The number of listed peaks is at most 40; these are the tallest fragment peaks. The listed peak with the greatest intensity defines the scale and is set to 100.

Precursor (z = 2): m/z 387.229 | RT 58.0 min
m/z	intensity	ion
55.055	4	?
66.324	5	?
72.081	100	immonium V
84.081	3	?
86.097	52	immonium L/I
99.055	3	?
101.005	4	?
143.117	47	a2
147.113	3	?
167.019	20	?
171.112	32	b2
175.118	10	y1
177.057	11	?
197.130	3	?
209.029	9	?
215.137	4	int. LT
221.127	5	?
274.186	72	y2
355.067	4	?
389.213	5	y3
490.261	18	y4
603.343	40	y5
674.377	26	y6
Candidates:
1. VALTDVR (confidence 0.99)
Molecular formula: C33H60N10O11 | Theoretical neutral mass: 772.4443 Da | Explained intensity: 85% | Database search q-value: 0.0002 | Source protein: Periodic tryptophan protein 1 (PWP1, P21304) | Protein's organism: Saccharomyces cerevisiae

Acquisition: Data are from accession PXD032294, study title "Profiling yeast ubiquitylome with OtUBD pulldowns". The sample derives from Saccharomyces cerevisiae. Recorded for this sample: material: whole cell lysate, affinity pulldown eluate; medium: YPD; time: mid-exponential phase. Proteolysis was carried out with trypsin. Instrument used: Q Exactive.